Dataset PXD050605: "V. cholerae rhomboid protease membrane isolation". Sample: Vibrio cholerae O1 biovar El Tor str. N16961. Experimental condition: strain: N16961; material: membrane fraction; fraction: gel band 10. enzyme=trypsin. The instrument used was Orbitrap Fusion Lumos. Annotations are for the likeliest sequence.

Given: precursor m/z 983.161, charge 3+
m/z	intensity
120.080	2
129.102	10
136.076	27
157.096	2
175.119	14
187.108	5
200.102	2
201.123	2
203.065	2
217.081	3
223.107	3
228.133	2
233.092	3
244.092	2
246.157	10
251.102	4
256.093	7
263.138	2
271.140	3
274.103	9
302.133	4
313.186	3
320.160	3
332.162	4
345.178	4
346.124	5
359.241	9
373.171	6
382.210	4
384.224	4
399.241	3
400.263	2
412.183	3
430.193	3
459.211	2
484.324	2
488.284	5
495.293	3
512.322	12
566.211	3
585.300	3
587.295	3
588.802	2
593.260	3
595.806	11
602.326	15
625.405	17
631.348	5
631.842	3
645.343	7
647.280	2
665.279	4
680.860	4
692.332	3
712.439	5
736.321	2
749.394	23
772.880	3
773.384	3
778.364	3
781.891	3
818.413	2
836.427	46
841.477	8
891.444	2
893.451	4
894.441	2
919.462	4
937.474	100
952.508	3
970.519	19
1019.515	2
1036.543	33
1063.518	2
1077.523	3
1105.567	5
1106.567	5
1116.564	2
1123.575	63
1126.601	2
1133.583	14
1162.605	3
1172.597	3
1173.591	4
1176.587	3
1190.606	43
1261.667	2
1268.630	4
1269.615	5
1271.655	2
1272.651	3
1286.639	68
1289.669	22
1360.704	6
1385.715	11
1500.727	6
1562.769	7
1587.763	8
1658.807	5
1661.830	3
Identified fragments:
y(1) 175.12
y(2) 246.16
y(3) 359.24
y(4) 488.28
y(5) 602.33
y(6) 749.39
y(7) 836.43
y(8) 937.47
y(9) 1036.54
y(10) 1123.58
y(11) 1286.64
y(12) 1385.72
y(13) 1500.73
y(14) 1587.76
y(15) 1658.81
b(5) 512.32
b(6) 625.41
b(7) 712.44
b(8) 841.48
b(9) 970.52
b(10) 1133.58
b(11) 1190.61
b(11)^2 595.81
b(12) 1289.67
b(12)^2 645.34
b(13) 1360.70
b(13)^2 680.86
b(15) 1562.77
b(15)^2 781.89
b(16) 1661.83
b(22)^2 1173.59
y(5)-NH3 585.30
y(7)-H2O 818.41
y(8)-H2O 919.46
y(9)-NH3 1019.52
y(10)-H2O 1105.57
y(11)-H2O 1268.63
y(11)-NH3 1269.62
b(4)-NH3 382.21
b(5)-NH3 495.29
b(9)-H2O 952.51
b(10)-NH3 1116.56
b(11)-H2O 1172.60
b(11)-NH3^2 587.30
b(12)-H2O 1271.66
b(12)-NH3 1272.65
b(15)-H2O^2 772.88
b(15)-NH3^2 773.38
a(5) 484.32
a(11) 1162.61
internal-GV-CO 129.10
internal-GV 157.10
internal-SV 187.11
internal-AQ 200.10
internal-LS 201.12
internal-SD 203.07
internal-SE 217.08
internal-YS-CO 223.11
internal-GVA 228.13
internal-YS-H2O 233.09
internal-NE 244.09
internal-YS 251.10
internal-ASD-H2O 256.09
internal-VY 263.14
internal-AAQ 271.14
internal-ASD 274.10
internal-SDV 302.13
internal-AQI 313.19
internal-YGV 320.16
internal-SEE 346.12
internal-VASD 373.17
internal-AAQI 384.22
internal-LSEE 459.21
imm. F 120.08
imm. Y 136.08
y(10)-H2O isotope 1106.57
Ranking:
1. KAAQILSEEYGVASDVYSVTSFNELAR	99%
PTMs: none
Explained intensity: 92%
Organism: Vibrio cholerae
Measured neutral mass: 2946.461 Da